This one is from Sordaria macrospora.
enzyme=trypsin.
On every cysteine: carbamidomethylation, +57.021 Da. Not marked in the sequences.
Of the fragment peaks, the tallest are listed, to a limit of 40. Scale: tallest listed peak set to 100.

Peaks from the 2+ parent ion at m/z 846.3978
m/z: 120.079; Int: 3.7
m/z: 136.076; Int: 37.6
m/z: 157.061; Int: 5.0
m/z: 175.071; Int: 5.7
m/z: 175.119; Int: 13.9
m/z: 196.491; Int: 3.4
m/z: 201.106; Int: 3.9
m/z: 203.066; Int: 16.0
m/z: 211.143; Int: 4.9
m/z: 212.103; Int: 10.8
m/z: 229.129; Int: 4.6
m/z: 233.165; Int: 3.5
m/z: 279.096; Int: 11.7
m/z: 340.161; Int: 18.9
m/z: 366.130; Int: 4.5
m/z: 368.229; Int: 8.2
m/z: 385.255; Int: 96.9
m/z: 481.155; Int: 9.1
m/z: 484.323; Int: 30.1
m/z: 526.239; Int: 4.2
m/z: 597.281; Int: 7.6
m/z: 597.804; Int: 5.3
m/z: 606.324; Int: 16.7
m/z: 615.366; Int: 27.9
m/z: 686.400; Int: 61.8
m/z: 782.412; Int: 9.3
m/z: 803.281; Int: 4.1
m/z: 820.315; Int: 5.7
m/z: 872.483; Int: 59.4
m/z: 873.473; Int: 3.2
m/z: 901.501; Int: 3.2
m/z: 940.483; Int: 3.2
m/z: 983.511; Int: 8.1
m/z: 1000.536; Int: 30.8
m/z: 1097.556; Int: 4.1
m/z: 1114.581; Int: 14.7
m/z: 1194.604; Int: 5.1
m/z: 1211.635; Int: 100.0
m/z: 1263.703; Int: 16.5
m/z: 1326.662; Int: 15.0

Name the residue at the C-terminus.
That is arginine (R).

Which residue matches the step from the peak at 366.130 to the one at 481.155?
Subtraction gives 115.025, which matches the residue mass of aspartate (D) (115.027).

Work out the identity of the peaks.
136.08 = immonium Y; 175.07 = a(2); 175.12 = y(1); 203.07 = b(2); 211.14 = PL internal; 212.10 = PN internal; 279.10 = DY internal; 340.16 = PNQ internal; 366.13 = b(3); 368.23 = y(3)-NH3; 385.26 = y(3); 481.16 = b(4); 484.32 = y(4); 526.24 = PNQW internal; 597.28 = PNQWA internal; 597.80 = y(10)-NH3²⁺; 606.32 = y(10)²⁺; 615.37 = y(5); 686.40 = y(6); 803.28 = b(7)-NH3; 820.32 = b(7); 872.48 = y(7); 983.51 = y(8)-NH3; 1000.54 = y(8); 1097.56 = y(9)-NH3; 1114.58 = y(9); 1194.60 = y(10)-NH3; 1211.64 = y(10); 1326.66 = y(11)

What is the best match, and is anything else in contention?
SDYDPNQWAMVPLR
Reliability: secure, 99%

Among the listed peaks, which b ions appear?
b2, b3, b4 and b7.